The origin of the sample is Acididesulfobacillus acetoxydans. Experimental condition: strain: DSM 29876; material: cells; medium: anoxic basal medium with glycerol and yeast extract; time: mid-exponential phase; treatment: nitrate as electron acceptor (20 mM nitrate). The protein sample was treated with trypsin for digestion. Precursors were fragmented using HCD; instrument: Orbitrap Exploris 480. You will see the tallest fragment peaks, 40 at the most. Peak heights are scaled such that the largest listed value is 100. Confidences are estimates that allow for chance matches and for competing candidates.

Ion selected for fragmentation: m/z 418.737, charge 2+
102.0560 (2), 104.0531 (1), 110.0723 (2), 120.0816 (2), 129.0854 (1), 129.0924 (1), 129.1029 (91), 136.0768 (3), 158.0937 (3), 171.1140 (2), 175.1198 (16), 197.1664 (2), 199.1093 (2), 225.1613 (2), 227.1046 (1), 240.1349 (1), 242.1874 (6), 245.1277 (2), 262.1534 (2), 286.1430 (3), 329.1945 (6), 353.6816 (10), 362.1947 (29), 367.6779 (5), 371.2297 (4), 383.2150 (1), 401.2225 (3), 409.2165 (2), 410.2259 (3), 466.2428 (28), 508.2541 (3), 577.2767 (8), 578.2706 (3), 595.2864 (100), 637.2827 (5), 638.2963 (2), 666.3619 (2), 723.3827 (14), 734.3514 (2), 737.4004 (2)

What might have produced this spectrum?
LKEGFSR (0.99)

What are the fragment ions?
102.0560 (immonium E) | 120.0816 (immonium F) | 158.0937 (y1-NH3+) | 175.1198 (y1+) | 225.1613 (b2-NH3+) | 242.1874 (b2+) | 245.1277 (y2-NH3+) | 262.1534 (y2+) | 353.6816 (y6-NH3++) | 362.1947 (y6++) | 371.2297 (b3+) | 410.2259 (p-NH3++) | 466.2428 (y4+) | 577.2767 (y5-H2O+) | 595.2864 (y5+) | 723.3827 (y6+)

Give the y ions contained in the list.
y1, y2, y4, y5 and y6.

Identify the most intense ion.
m/z 595.2864 is identified as y5+, representing the last 5 residues (EGFSR), charge 1+.

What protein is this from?
Alanine racemase (DEACI_0381, A0A8S0WL09), residues 385 to 391.

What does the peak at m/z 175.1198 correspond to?
That's y1+ at m/z 175.1198, in other words the last residue (R), charge 1+.